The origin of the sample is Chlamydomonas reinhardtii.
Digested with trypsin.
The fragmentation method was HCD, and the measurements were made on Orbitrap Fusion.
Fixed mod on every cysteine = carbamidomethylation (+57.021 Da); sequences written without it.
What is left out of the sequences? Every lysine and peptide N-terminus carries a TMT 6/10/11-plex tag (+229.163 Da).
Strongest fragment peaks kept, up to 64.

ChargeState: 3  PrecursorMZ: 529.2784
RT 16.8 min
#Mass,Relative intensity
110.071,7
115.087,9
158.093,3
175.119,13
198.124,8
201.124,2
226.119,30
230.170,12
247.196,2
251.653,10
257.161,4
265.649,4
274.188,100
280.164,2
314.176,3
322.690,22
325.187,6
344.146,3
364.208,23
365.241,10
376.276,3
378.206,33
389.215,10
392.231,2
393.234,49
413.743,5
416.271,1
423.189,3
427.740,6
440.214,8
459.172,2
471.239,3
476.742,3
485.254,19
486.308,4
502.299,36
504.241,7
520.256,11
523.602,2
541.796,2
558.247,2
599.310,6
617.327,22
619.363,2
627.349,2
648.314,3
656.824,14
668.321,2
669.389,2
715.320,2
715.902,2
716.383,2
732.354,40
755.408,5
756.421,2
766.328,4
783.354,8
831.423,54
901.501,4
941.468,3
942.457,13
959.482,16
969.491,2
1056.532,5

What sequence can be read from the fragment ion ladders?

Precursor at m/z 529.2784 and 3+, hence neutral mass 1584.813 Da.

y ions: C-terminus first, starting mass water plus a proton (19.018):
y1 175.119: +156.101 = R
y2 274.188: +99.069 = V
y3 389.215: +115.027 = D
y4 504.241: +115.026 = D
y5 617.327: +113.086 = L/I
y6 732.354: +115.027 = D
y7 831.423: +99.069 = V
y8 959.482: +128.059 = Q
y9 1056.532: +97.050 = P
From the final y ion to the whole peptide (MH+): 529.29 = perhaps H + Y, or N + W, after taking off the terminal +229.16 (order unknown)

Stepping through the b ions from the N-terminus, beginning from a proton (1.007):
b1 393.234: +392.227 = Y with the terminal +229.16
b3 627.349: +234.115 = perhaps A + Y, or F + S, or H + P (order unknown)
b4 755.408: +128.059 = Q
b6 969.491: +214.083 = perhaps D + V (order unknown)

The complement of y 1056.532 lies 137.06 from b 393.234: H

We match the spectrum to YHPQVDLDDVR, calculated mass 1584.810 Da. The masses do not tell L from I, so that choice is not read from the ladders.

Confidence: 0.99
Ions assigned: y1 at 175.119 | y2 at 274.188 | y3 at 389.215 | y4 at 504.241 | y5 at 617.327 | y6 at 732.354 | y7 at 831.423 | y8 at 959.482 | y9 at 1056.532 | b1 at 393.234 | b2++ at 265.649 | b3 at 627.349 | b3++ at 314.176 | b4 at 755.408 | b4++ at 378.206 | b5++ at 427.740 | b6 at 969.491 | b6++ at 485.254 | b7++ at 541.796 | b8++ at 599.310 | b9++ at 656.824 | y1-NH3 at 158.093 | y2-NH3 at 257.161 | y6-NH3 at 715.320 | y8-H2O at 941.468 | y8-NH3 at 942.457 | y8-H2O++ at 471.239 | y9-NH3++ at 520.256 | b6-NH3++ at 476.742 | b9-NH3++ at 648.314 | a1 at 365.241 | a2 at 502.299 | precursor-NH3+++ at 523.602 | int. PQ-CO at 198.124 | int. PQ at 226.119 | int. PQV at 325.187 | int. DLD at 344.146 | int. PQVD at 440.214 | int. DLDD at 459.172 | int. PQVDLD at 668.321 | immonium H at 110.071 | intact tag at 230.170